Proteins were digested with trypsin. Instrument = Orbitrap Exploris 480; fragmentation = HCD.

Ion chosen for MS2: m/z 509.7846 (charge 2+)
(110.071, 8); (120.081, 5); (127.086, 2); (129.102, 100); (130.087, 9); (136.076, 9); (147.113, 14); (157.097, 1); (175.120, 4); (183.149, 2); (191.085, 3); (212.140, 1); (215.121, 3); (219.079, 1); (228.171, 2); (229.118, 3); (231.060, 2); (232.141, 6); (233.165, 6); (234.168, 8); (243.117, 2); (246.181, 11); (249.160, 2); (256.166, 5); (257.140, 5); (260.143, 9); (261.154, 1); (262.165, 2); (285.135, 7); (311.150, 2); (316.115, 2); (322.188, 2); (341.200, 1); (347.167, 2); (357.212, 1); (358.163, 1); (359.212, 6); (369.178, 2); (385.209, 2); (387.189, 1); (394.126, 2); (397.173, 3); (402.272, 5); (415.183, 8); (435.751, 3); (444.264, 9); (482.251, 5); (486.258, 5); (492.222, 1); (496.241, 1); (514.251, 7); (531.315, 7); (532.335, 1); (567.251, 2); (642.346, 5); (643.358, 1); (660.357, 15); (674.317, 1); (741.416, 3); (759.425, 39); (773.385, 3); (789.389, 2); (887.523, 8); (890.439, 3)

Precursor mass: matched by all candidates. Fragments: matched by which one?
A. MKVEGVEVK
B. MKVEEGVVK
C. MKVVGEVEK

Chosen: B (MKVEEGVVK). Per candidate, the matched b and y ions number 10 for A, 12 for B and 7 for C.

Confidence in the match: 0.99
Identified fragments: y_1-18 = 129.102; y_1-17 = 130.087; y_1 = 147.113; y_2-18 = 228.171; b_2-17 = 243.117; y_2 = 246.181; int. GVV = 256.166; b_2 = 260.143; int. EEG = 316.115; b_3-18 = 341.200; int. KVE = 357.212; int. VEE = 358.163; b_3 = 359.212; int. EGVV = 385.209; y_4 = 402.272; int. VEEG = 415.183; y_8-17^2+ = 435.751; y_8^2+ = 444.264; int. KVEE = 486.258; y_5 = 531.315; y_6-18 = 642.346; y_6 = 660.357; b_6 = 674.317; y_7-18 = 741.416; y_7 = 759.425; b_7 = 773.385; y_8 = 887.523